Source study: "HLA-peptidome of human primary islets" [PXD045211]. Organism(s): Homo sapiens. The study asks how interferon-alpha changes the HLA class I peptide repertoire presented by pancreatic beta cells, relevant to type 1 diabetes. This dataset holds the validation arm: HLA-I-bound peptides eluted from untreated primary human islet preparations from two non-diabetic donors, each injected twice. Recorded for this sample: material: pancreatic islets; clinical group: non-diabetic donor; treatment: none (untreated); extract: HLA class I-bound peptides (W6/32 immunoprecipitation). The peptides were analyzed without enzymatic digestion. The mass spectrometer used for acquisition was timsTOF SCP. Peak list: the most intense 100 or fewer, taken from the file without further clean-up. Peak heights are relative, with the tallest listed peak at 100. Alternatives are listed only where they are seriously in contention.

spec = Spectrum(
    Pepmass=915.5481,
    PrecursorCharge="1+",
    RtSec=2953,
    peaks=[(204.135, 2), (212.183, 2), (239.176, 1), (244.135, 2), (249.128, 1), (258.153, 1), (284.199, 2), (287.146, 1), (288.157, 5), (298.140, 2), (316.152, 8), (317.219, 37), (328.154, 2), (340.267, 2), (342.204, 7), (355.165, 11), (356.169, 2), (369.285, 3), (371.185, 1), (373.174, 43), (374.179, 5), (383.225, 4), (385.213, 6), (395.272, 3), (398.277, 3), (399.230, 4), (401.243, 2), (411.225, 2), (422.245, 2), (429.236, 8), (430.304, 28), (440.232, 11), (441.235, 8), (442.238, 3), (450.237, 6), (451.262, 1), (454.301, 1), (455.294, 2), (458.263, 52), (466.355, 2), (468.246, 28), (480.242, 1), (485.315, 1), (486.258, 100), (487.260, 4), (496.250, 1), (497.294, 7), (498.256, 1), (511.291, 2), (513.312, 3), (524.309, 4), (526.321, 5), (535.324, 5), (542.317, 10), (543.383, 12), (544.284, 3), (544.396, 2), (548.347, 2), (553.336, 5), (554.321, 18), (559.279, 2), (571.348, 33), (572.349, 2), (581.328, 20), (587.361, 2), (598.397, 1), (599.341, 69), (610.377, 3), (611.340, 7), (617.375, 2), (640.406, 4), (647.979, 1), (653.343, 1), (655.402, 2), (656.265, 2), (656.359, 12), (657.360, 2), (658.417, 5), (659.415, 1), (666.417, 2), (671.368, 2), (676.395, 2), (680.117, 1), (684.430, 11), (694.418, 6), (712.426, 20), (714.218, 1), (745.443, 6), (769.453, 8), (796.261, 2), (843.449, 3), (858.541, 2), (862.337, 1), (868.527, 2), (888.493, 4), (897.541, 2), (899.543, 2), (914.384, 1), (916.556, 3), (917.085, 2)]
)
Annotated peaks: 204.135 (y2 +GK) | 317.219 (y3 +L) | 430.304 (y4 +I) | 543.383 (y5 +I) | 658.417 (y6 +D) | 745.443 (y7 +S) | 858.541 (y8 +L) | 373.174 (b4) | 486.258 (b5 +I) | 599.341 (b6 +I) | 712.426 (b7 +L) | 769.453 (b8 +G) | 640.406 (y6-H2O) | 355.165 (b4-H2O) | 468.246 (b5-H2O) | 581.328 (b6-H2O) | 694.418 (b7-H2O) | 458.263 (a5) | 571.348 (a6) | 684.430 (a7) | 897.541 (prec-H2O) | 284.199 (int(ILG)) | 298.140 (int(LSD-H2O)) | 316.152 (int(LSD)) | 342.204 (int(DII)) | 429.236 (int(LSDI)) | 455.294 (int(DIIL)) | 356.169 (b4-H2O 13C) | 374.179 (b4 13C) | 487.260 (b5 13C) | 544.396 (y5 13C) | 572.349 (a6 13C) | 659.415 (y6 13C)
Proposed sequence: GLSDIILGK
Estimated confidence: 99%
Modified residues: none
Molecular formula: C41H74N10O13
Share of listed intensity explained: 72%
Bonds covered: 8 of 8
Protein: Epidermal growth factor receptor substrate 15-like 1 (EPS15L1, Q9UBC2)
Residues: 47-55
Protein's organism: Homo sapiens
Stretches of unproven order: none